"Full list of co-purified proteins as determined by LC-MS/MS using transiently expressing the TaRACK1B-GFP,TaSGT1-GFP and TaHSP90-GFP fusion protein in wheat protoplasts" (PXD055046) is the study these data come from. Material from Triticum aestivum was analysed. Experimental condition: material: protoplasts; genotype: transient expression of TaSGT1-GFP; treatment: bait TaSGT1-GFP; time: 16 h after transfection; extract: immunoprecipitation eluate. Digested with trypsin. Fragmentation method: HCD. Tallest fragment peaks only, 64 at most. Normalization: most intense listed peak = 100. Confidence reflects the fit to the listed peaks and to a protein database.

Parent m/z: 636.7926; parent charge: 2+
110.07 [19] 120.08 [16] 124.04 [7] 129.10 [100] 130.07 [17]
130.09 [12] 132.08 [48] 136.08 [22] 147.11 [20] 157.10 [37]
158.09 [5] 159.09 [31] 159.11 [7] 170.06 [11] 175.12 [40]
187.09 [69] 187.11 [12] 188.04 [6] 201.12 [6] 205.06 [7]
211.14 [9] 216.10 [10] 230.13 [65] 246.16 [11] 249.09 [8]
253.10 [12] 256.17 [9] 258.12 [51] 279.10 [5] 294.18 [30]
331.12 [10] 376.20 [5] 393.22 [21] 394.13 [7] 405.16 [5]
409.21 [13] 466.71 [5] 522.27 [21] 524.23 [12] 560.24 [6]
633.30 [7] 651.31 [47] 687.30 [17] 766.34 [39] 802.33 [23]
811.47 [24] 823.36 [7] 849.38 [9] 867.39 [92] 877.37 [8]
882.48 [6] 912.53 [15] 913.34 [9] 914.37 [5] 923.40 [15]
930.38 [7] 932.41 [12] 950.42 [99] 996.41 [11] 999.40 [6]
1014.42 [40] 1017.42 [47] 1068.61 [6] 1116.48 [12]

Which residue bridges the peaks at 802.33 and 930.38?
Difference 128.05, in line with glutamine (Q) (residue mass 128.06).

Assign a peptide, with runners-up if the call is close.
1) GVVSQDYDDFK, probability 99%

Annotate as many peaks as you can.
* 120.08 = immonium F
* 129.10 = a2
* 130.09 = y1-NH3
* 136.08 = immonium Y
* 147.11 = y1
* 157.10 = b2
* 256.17 = b3
* 294.18 = y2
* 331.12 = int SQD
* 394.13 = int DYD
* 409.21 = y3
* 524.23 = y4
* 687.30 = y5
* 802.33 = y6
* 930.38 = y7
* 999.40 = y8-H2O
* 1017.42 = y8
* 1116.48 = y9
Probably co-isolated: AWM[Oxidation]TDEEFAR [z=2] - y1 175.12, y2 246.16, b2 258.12, y3 393.22, b3 405.16, y4 522.27, y5 651.31, y6 766.34, y7 867.39, y8 1014.42